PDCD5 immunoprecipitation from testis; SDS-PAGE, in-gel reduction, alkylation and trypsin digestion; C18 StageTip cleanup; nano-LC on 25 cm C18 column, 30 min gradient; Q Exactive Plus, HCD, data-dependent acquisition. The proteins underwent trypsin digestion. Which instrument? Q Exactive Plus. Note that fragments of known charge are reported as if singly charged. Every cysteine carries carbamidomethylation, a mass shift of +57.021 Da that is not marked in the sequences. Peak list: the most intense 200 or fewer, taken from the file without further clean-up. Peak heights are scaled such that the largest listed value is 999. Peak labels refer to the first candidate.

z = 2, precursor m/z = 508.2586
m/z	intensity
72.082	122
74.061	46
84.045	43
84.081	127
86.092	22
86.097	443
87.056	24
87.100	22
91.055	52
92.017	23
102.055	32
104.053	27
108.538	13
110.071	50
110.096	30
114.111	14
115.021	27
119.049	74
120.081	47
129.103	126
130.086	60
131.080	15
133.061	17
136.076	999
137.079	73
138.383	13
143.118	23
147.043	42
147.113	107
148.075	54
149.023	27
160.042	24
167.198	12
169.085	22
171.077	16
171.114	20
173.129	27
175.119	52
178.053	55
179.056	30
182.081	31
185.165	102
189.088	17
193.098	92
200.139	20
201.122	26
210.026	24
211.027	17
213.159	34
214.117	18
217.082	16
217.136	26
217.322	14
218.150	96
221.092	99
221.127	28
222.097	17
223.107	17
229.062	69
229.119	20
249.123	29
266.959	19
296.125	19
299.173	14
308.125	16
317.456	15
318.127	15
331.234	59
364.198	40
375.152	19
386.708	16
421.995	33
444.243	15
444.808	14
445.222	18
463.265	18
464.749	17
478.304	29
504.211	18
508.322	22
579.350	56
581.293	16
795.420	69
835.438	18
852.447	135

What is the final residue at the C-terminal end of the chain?
Lysine, K.

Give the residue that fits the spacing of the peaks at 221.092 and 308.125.
The peaks are 87.033 apart, matching serine (S) with residue mass 87.032.

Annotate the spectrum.
| m/z | ion |
|---|---|
| 147.113 | y1 |
| 218.150 | y2 |
| 331.234 | y3 |
| 478.304 | y4 |
| 579.350 | y5 |
| 795.420 | y7 |
| 852.447 | y8 |
| 221.092 | b2 |
| 308.125 | b3 |
| 129.103 | y1-H2O |
| 130.086 | y1-NH3 |
| 200.139 | y2-H2O |
| 201.122 | y2-NH3 |
| 193.098 | a2 |
| 189.088 | internal SE-CO |
| 217.082 | internal SE |
| 221.127 | internal TF-CO |
| 249.123 | internal TF |
| 318.127 | internal SET |
| 375.152 | internal GSET |
| 74.061 | T immonium |
| 84.045 | E-H2O immonium |
| 84.081 | K-NH3 immonium |
| 86.097 | L/I immonium |
| 102.055 | E immonium |
| 120.081 | F immonium |
| 136.076 | Y immonium |
| 87.100 | L/I immonium M+1 |
| 137.079 | Y immonium M+1 |
| 222.097 | b2 M+1 |

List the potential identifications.
1. YGSETFLAK: 0.99